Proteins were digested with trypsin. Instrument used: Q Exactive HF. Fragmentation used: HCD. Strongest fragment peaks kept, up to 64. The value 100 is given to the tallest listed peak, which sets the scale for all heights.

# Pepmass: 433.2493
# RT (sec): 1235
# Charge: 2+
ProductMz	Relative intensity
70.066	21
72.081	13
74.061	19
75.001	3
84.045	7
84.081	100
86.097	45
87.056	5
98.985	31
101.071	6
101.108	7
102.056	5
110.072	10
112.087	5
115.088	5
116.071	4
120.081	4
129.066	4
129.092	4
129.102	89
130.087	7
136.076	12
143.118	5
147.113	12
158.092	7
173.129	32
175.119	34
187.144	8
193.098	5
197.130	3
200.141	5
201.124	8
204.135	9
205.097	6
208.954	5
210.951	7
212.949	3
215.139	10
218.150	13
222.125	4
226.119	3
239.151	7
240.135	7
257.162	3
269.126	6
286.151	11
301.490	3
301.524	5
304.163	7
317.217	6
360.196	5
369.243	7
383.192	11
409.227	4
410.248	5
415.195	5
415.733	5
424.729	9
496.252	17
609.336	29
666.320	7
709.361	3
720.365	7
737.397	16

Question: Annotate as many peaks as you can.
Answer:
* 175.119 = y(1) +R
* 496.252 = y(4) +SSF
* 609.336 = y(5) +L
* 737.397 = y(6) +Q
* 257.162 = b(2) +KQ
* 158.092 = y(1)-17
* 720.365 = y(6)-17
* 360.196 = y(6)-18^2
* 239.151 = b(2)-18
* 240.135 = b(2)-17
* 101.108 = a(1)
* 84.045 = immonium Q-17
* 84.081 = immonium K-17
* 86.097 = immonium L/I
* 101.071 = immonium Q
* 112.087 = immonium R-17
* 120.081 = immonium F

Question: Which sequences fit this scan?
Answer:
#1 KQLSSFR [almost certain, 99%]

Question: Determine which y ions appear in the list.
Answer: y1, y4, y5 and y6.

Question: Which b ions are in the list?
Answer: b2.